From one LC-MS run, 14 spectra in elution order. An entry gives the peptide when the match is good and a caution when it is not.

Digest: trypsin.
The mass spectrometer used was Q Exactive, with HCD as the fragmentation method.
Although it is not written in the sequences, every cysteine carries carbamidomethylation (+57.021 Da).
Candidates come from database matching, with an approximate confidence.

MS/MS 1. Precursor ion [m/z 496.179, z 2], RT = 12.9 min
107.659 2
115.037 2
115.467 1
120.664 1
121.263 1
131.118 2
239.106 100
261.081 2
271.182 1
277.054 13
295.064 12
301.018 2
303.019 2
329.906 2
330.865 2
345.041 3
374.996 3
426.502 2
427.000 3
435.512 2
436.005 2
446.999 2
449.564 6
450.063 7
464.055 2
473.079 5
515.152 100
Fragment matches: none
Top hit: no peptide assigned

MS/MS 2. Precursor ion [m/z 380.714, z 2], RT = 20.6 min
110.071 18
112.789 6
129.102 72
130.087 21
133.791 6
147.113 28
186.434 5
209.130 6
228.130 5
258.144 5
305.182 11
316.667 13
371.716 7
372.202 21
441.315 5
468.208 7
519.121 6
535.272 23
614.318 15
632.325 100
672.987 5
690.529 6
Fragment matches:
ion	m/z
y1	147.113
y3	305.182
y5	535.272
y6	632.325
y6++	316.667
b6	614.318
y1-H2O	129.102
y1-NH3	130.087
b2-NH3	209.130
prec-NH3++	372.202
Top hit: KPTESAK
ID confidence: 0.75

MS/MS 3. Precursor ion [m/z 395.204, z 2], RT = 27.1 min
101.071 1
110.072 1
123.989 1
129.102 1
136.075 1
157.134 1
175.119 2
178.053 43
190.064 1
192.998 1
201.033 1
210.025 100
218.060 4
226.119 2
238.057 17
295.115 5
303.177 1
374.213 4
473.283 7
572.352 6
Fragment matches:
ion	m/z
y1	175.119
y3	303.177
y4	374.213
y5	473.283
y6	572.352
b2	218.060
a2	190.064
Top hit: GCVVAGAR
ID confidence: 0.90
Chemical formula: C31H56N12O10S
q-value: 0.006

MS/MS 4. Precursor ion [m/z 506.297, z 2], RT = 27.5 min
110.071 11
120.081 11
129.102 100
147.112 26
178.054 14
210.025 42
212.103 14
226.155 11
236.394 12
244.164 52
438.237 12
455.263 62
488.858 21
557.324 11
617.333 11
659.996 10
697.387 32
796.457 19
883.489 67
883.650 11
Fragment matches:
ion	m/z
y1	147.112
y2	244.164
y4	455.263
y6	697.387
y7	796.457
y8	883.489
b5	557.324
y1-H2O	129.102
y2-H2O	226.155
y4-NH3	438.237
int PN	212.103
Top hit: KSVLEPNPK
ID confidence: 0.98
Chemical formula: C45H78N12O14
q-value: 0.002

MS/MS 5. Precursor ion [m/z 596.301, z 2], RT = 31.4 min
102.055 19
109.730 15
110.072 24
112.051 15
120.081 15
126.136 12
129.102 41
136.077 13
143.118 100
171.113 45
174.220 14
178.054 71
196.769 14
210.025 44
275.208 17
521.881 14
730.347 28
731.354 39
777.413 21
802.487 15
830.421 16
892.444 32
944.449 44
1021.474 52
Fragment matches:
ion	m/z
y2	275.208
y6	777.413
y7	892.444
y8	1021.474
b2	171.113
y1-H2O	129.102
a2	143.118
Imm-E	102.055
Top hit: AVEDLEMEKK
ID confidence: 0.85
Chemical formula: C50H86N12O19S
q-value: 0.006

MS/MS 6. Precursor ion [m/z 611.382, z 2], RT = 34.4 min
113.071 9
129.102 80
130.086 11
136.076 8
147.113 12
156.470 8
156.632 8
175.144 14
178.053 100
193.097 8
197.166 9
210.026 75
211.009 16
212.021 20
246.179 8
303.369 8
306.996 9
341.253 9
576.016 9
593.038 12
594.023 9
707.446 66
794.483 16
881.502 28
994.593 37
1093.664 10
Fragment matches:
ion	m/z
y1	147.113
y2	246.179
y7	707.446
y8	794.483
y9	881.502
y10	994.593
y11	1093.664
b3	341.253
y1-H2O	129.102
y1-NH3	130.086
Top hit: KVLSSPPPGIVK
ID confidence: 0.99
Chemical formula: C57H100N14O15
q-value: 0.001

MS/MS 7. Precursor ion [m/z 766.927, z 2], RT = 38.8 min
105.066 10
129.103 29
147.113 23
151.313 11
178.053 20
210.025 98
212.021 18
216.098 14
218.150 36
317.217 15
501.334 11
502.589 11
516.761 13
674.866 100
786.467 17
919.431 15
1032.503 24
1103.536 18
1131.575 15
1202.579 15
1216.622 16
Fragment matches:
ion	m/z
y1	147.113
y2	218.150
y3	317.217
y5	501.334
y8	786.467
y13++	674.866
b10	1032.503
b10++	516.761
b11	1103.536
b12	1216.622
y1-H2O	129.103
Top hit: LAPAQEHAVDALVAK
ID confidence: 0.95
Chemical formula: C68H113N19O21
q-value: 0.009

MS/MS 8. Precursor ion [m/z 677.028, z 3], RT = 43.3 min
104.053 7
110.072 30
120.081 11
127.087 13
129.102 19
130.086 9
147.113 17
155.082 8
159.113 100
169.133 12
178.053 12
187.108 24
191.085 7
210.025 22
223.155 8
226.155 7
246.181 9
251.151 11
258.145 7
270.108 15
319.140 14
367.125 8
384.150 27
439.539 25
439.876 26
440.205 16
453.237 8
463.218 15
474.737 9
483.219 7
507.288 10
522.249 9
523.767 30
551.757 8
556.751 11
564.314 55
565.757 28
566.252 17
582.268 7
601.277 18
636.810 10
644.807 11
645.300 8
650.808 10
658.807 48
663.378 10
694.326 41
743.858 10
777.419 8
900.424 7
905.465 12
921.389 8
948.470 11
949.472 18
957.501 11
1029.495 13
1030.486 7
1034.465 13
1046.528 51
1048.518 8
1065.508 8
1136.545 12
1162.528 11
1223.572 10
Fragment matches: none
Top hit: not identified

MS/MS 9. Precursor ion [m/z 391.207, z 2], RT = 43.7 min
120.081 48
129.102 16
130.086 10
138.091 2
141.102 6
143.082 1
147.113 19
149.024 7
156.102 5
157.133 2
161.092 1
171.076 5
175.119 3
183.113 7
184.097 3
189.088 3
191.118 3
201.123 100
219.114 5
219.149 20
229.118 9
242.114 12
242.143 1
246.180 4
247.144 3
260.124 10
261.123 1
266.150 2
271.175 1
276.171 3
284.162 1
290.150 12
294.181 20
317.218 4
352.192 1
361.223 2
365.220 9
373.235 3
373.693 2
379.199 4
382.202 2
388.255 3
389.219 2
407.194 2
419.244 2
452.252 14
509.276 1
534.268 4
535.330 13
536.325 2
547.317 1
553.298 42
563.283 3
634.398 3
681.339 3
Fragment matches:
ion	m/z
y1	147.113
y2	294.181
y3	365.220
y4	452.252
y5	553.298
b2	229.118
y1-H2O	129.102
y1-NH3	130.086
y2-H2O	276.171
a2	201.123
prec-H2O++	382.202
int TS-CO	161.092
int TS-H2O	171.076
int TS	189.088
int AF-CO	191.118
int AF	219.114
int TSA-H2O	242.114
int TSA	260.124
int TSAF	407.194
Imm-F	120.081
Top hit: DLTSAFK
ID confidence: 0.90
Chemical formula: C35H56N8O12
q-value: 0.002

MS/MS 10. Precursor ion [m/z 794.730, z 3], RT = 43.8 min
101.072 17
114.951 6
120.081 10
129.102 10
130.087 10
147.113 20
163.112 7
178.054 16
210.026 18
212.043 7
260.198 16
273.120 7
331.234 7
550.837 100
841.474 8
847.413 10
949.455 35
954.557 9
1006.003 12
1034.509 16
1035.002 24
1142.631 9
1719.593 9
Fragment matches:
ion	m/z
y1	147.113
y2	260.198
y3	331.234
y10	1142.631
y14++	847.413
y16++	949.455
y17++	1006.003
y18++	1034.509
y1-H2O	129.102
y1-NH3	130.087
int SQG	273.120
Imm-Q	101.072
Imm-F	120.081
y18++ isotope	1035.002
Top hit: VSQGIGFVCYETRPQAEEAIK
ID confidence: 0.90
Chemical formula: C104H164N28O34S
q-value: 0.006

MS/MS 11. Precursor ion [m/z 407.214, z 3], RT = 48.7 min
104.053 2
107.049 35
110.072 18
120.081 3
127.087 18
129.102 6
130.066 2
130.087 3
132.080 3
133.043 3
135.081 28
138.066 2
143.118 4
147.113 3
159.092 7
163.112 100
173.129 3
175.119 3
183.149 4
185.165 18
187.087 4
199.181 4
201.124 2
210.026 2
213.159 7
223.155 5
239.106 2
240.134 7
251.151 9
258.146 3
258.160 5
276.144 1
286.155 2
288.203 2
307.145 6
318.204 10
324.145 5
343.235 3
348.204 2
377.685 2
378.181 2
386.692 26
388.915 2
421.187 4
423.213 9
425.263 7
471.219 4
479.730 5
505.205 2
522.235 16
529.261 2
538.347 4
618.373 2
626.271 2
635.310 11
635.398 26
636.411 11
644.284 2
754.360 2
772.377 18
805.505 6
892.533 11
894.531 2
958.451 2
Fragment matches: none
Top hit: no reliable match
A peptide near this m/z would explain some peaks: VLISGLPLHIR (3+, m/z 406.59): y1 175.119, b2 213.159, y2 288.203, y3 425.263, y4 538.347, y5 635.398, y7 805.505, y8 892.533

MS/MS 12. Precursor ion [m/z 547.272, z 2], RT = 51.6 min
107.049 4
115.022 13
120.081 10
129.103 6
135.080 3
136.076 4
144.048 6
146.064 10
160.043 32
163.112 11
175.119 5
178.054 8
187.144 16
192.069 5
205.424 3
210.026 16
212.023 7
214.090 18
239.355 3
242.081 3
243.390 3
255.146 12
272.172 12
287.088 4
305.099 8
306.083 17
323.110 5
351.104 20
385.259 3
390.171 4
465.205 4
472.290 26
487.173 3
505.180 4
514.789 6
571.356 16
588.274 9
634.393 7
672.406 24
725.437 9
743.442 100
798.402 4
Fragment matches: none
Top hit: unknown

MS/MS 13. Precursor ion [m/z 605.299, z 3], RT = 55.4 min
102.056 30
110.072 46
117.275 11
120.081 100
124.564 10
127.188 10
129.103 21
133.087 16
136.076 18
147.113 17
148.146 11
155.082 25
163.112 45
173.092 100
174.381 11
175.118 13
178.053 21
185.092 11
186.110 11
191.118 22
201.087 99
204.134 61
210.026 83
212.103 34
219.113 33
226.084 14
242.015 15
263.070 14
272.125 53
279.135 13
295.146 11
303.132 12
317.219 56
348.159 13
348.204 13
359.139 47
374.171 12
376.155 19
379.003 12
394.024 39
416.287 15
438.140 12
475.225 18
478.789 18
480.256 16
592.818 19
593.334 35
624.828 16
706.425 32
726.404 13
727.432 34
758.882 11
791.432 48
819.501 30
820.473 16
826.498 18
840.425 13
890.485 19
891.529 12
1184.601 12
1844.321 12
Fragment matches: none
Top hit: none found

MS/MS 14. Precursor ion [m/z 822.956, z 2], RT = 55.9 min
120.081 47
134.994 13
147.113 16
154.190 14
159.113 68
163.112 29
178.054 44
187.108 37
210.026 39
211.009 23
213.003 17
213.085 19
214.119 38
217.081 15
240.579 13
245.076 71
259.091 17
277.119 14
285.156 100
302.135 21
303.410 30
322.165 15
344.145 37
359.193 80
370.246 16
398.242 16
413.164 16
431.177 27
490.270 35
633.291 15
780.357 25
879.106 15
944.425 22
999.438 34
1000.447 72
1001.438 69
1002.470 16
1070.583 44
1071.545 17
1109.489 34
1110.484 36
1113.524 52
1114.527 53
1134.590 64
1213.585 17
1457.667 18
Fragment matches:
ion	m/z
y1	147.113
y4	490.270
y10	1134.590
b2	214.119
b3	285.156
b4	398.242
a4	370.246
Imm-F	120.081
Top hit: VNAILPGFIETPM[Oxidation]VK
ID confidence: 0.80